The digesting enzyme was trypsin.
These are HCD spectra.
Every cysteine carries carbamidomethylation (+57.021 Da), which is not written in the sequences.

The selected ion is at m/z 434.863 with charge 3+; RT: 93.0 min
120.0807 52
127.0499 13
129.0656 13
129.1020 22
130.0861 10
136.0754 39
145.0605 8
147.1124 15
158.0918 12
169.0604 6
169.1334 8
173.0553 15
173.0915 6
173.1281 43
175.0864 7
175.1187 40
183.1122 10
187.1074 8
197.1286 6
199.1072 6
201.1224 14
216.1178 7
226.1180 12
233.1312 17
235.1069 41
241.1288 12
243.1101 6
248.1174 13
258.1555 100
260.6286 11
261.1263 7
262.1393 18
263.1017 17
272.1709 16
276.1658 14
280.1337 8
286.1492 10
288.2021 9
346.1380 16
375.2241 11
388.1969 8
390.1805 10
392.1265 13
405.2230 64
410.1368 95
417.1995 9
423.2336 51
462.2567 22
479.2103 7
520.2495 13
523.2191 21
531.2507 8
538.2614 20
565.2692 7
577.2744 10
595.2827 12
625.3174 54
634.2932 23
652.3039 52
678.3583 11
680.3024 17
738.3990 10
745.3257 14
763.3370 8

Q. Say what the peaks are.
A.
120.0807 immonium F
145.0605 internal-GD-CO
158.0918 y1-NH3
173.0553 internal-GD
175.1187 y1
233.1312 internal-M(ox)I-CO
235.1069 a2
243.1101 internal-QGG
258.1555 y2-H2O
260.6286 y4-H2O++
261.1263 internal-M(ox)I
263.1017 b2
276.1658 y2
346.1380 b3-CH4SO
392.1265 b3-H2O
405.2230 y3-H2O
410.1368 b3
423.2336 y3
520.2495 y4-H2O
523.2191 b4
538.2614 y4
577.2744 y5-H2O
595.2827 y5
634.2932 y6-H2O
652.3039 y6
763.3370 y7-NH3

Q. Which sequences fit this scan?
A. {"DFM(ox)IQGGDFTR": "confident, 99%"}

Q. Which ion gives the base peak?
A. The ion observed at m/z 258.1555 is y2-H2O. It represents the last 2 residues (TR), charge 1+ after loss of water.

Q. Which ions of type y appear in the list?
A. y1, y2, y3, y4, y5 and y6.

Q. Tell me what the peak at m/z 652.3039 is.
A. The ion at m/z 652.3039 is y6, corresponding to the last 6 residues (GGDFTR), charge 1+.

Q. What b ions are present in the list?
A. b2, b3 and b4.